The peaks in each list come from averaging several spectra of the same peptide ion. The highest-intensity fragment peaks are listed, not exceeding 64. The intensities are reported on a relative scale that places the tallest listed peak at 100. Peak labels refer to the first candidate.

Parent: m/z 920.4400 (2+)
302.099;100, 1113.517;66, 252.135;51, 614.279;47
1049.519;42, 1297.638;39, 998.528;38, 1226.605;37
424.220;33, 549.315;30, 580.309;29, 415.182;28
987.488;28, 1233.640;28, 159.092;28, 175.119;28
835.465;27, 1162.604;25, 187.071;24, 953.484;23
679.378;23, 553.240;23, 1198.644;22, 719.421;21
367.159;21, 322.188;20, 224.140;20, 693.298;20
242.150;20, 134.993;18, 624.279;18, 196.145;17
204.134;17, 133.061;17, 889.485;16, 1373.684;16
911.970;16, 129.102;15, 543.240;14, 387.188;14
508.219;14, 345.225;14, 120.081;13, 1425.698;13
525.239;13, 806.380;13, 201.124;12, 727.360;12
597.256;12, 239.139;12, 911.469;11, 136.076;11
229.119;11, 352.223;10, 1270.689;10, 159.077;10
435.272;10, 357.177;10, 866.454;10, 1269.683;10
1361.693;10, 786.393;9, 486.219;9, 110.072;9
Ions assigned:
m/z 175.119: y1
m/z 322.188: y2
m/z 435.272: y3
m/z 549.315: y4
m/z 719.421: y6
m/z 866.454: y7
m/z 953.484: y8
m/z 1113.517: y9
m/z 1226.605: y10
m/z 1297.638: y11
m/z 1425.698: y12
m/z 187.071: b2
m/z 302.099: b3
m/z 415.182: b4
m/z 543.240: b5
m/z 614.279: b6
m/z 727.360: b7
m/z 889.485: y8-CH4SO
m/z 1049.519: y9-CH4SO
m/z 1162.604: y10-CH4SO
m/z 1233.640: y11-CH4SO
m/z 1361.693: y12-CH4SO
m/z 597.256: b6-NH3
m/z 159.077: a2
m/z 387.188: a4
m/z 201.124: internal DL-CO
m/z 229.119: internal DL
m/z 242.150: internal LQ
m/z 357.177: internal DLQ
m/z 120.081: immonium F
Possible peptides: {"DADLQAIC[+57.0215]SM[+15.9949]GINLFR": "99%"}
PTMs: carbamidomethylation on C8 and oxidation on M10
Molecular formula: C77H126N22O26S2
Monoisotopic mass: 1838.8655 Da
Cleavages seen: 13 of 15
Order not fixed by the main ion series: D1-A2, G11-I12

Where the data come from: In terms of species, the sample is from Escherichia coli. Dissociation method: HCD.